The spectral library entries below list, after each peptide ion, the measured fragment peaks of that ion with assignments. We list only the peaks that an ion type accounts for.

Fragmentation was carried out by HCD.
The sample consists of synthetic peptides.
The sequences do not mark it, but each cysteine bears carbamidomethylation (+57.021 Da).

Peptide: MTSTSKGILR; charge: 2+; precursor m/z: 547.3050
171.076 | 0.127 "int. TS-H2O"; 175.119 | 0.383 "y1"; 189.087 | 0.109 "int. TS";
205.100 | 0.427 "a2"; 215.084 | 0.155 "b2-H2O"; 216.134 | 0.242 "int. SK";
233.096 | 0.230 "b2"; 288.204 | 0.096 "y2"; 302.116 | 0.143 "b3-H2O";
387.744 | 0.130 "y7^2+"; 431.260 | 0.273 "y8^2+"; 458.308 | 0.688 "y4";
481.785 | 0.318 "y9^2+"; 538.297 | 0.111 "precursor-H2O^2+"; 586.403 | 0.315 "y5";
673.437 | 0.592 "y6"; 774.484 | 0.417 "y7"; 861.515 | 1.000 "y8";
962.563 | 0.484 "y9"
Probability: 99%

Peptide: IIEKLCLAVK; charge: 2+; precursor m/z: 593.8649
129.102 | 1.000 "y1-H2O"; 130.086 | 0.270 "y1-NH3"; 147.113 | 0.474 "y1";
199.180 | 0.461 "a2"; 227.175 | 0.193 "b2"; 246.180 | 0.146 "y2";
471.775 | 0.135 "y8-H2O^2+"; 480.782 | 0.092 "y8^2+"; 703.413 | 0.182 "y6";
831.509 | 0.134 "y7"; 941.549 | 0.097 "b8"; 942.541 | 0.111 "y8-H2O";
960.555 | 0.381 "y8"
Probability: 99%

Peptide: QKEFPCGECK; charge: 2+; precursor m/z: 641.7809
129.102 | 0.274 "y1-H2O"; 130.086 | 0.030 "y1-NH3"; 147.113 | 0.065 "y1";
239.150 | 0.253 "b2-H2O"; 240.133 | 0.241 "b2-NH3"; 257.161 | 0.030 "b2";
307.143 | 0.241 "y2"; 347.103 | 0.028 "int. CGE"; 368.197 | 0.056 "b3-H2O";
369.176 | 0.162 "b3-NH3"; 375.648 | 0.031 "y6^2+"; 386.200 | 0.065 "b3";
444.154 | 0.072 "int. PCGE"; 493.206 | 0.141 "y4"; 515.262 | 0.062 "b4-H2O";
516.245 | 0.168 "b4-NH3"; 568.729 | 0.029 "b9^2+"; 577.757 | 0.044 "y9^2+";
604.181 | 0.036 "int. PCGEC"; 632.776 | 0.616 "precursor-H2O^2+"; 653.235 | 0.098 "y5";
732.283 | 0.068 "y6-H2O"; 750.291 | 1.000 "y6"; 897.359 | 0.289 "y7";
958.410 | 0.085 "b8-H2O"; 1008.389 | 0.097 "y8-H2O"; 1026.400 | 0.253 "y8";
1136.458 | 0.032 "b9"
Probability: 99%